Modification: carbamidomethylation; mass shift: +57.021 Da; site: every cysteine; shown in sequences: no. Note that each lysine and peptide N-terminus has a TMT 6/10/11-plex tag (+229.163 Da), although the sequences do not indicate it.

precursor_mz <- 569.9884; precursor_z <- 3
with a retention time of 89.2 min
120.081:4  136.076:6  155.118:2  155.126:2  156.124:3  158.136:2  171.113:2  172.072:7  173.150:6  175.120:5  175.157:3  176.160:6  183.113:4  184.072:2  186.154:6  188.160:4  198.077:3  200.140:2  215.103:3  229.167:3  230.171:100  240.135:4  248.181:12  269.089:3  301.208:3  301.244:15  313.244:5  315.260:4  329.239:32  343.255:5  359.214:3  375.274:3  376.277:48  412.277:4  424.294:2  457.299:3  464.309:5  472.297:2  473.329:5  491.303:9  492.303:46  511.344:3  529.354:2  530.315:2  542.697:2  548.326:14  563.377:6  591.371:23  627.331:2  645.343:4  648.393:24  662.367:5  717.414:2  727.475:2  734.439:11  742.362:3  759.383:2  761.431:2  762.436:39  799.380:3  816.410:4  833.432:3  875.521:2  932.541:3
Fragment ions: 376.277 (y1) | 491.303 (y2) | 548.326 (y3) | 662.367 (y4) | 833.432 (y6) | 329.239 (b1) | 492.303 (b2) | 591.371 (b3) | 648.393 (b4) | 762.436 (b5) | 875.521 (b6) | 932.541 (b7) | 530.315 (y3-H2O) | 645.343 (y4-NH3) | 759.383 (y5-NH3) | 816.410 (y6-NH3) | 301.244 (a1) | 464.309 (a2) | 563.377 (a3) | 734.439 (a5) | 171.113 (int LG) | 172.072 (int GN) | 136.076 (imm. Y) | 230.171 (cleaved tag)
Peptide: VYVGNLGNNGN[Deamidated]K (0.99)
Formula: C69[13C]8H124N18[15N]2O23
Calculated monoisotopic mass: 1706.9357 Da
Error: +4.5 ppm
Protein: Serine/arginine-rich splicing factor 3 (Srsf3, P84104)
Organism: Mus musculus
Observed mass: 1706.943 Da
Stretches of unproven order: none

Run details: Taxonomy: Mus musculus. The study asks which phosphorylation sites in mouse cortical neurons depend on the kinase SLK. Cultured neurons were transduced with control or shRNA against Slk lentivirus (5 replicates each), TMT10plex-labelled, combined, phospho-enriched and fractionated, so each run holds all conditions mixed. Experimental condition: material: cultured cortical neurons; time: 14-15 days in vitro; medium: Basal Medium Eagle with B-27, FBS, glucose, L-glutamine; extract: phosphopeptide enrichment; mixed conditions: control vector (channels 126-128C) and Slk knockdown shRNA (channels 129N-131). The digest was prepared with trypsin. These are HCD spectra acquired on Q Exactive.